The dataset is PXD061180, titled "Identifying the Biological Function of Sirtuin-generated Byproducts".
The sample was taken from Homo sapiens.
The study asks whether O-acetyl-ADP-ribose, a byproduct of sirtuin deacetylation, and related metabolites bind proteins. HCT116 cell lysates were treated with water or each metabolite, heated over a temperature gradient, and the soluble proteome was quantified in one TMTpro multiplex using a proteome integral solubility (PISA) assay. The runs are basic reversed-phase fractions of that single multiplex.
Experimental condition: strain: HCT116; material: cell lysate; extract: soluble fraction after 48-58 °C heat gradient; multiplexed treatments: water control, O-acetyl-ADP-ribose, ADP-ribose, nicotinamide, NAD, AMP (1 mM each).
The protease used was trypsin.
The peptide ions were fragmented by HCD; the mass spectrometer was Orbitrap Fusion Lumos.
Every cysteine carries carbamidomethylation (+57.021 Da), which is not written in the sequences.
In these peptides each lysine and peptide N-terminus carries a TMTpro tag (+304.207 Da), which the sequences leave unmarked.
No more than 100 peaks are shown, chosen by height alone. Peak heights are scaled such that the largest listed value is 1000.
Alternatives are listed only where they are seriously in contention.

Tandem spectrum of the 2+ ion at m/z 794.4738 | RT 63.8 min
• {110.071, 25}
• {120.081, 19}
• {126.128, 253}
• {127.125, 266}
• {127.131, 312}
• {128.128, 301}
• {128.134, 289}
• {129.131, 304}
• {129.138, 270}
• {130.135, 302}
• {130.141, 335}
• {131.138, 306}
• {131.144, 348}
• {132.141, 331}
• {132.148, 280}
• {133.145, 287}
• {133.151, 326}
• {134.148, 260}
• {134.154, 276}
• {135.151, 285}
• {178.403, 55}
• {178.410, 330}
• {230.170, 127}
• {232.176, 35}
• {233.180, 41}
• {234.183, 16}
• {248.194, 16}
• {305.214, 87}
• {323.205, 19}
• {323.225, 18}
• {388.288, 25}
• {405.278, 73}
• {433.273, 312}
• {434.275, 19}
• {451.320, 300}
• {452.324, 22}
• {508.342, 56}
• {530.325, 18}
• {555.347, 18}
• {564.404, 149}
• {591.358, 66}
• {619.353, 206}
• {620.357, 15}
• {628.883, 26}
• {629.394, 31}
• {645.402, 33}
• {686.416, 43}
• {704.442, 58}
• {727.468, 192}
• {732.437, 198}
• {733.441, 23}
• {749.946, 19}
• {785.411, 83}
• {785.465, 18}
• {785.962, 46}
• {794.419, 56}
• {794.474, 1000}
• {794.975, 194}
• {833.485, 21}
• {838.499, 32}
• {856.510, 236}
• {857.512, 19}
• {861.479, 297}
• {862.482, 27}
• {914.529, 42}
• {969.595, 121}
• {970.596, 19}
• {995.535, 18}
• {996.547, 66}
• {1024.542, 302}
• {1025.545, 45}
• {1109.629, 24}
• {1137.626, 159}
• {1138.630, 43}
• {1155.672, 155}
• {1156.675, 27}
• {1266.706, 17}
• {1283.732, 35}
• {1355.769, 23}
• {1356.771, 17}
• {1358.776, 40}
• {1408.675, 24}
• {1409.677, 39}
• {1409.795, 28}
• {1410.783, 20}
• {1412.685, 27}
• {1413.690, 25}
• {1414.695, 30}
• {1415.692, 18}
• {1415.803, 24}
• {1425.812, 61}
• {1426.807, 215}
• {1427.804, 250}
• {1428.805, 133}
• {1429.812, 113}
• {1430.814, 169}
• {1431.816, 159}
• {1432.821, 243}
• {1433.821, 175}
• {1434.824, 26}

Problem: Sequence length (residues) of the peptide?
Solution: The peptide is 7 residues long.

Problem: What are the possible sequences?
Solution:
#1 QWIEYIK - 0.99

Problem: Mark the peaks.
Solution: reporter ion 126.128; reporter ion 127.125; reporter ion 127.131; reporter ion 128.128; reporter ion 128.134; reporter ion 129.131; reporter ion 129.138; reporter ion 130.135; reporter ion 130.141; reporter ion 131.138; reporter ion 131.144; reporter ion 132.141; reporter ion 132.148; reporter ion 133.145; reporter ion 133.151; reporter ion 134.148; reporter ion 134.154; reporter ion 135.151; intact tag 305.214; a1 405.278; b1 433.273; b1 M+1 434.275; y1 451.320; y1 M+1 452.324; y2 564.404; a2 591.358; b2 619.353; b2 M+1 620.357; a3 704.442; y3 727.468; b3 732.437; b3 M+1 733.441; precursor-H2O^2 785.465; precursor-NH3^2 785.962; precursor^2 794.474; precursor^2 M+1 794.975; a4 833.485; y4-H2O 838.499; y4 856.510; y4 M+1 857.512; b4 861.479; b4 M+1 862.482; y5 969.595; y5 M+1 970.596; a5 996.547; b5 1024.542; b5 M+1 1025.545; a6 1109.629; b6 1137.626; b6 M+1 1138.630; y6 1155.672; y6 M+1 1156.675

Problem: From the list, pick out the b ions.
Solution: b1, b2, b3, b4, b5 and b6.

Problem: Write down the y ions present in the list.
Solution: y1, y2, y3, y4, y5 and y6.

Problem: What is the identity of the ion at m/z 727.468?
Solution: m/z 727.468 corresponds to y3, i.e. the last 3 residues (YIK), charge 1+.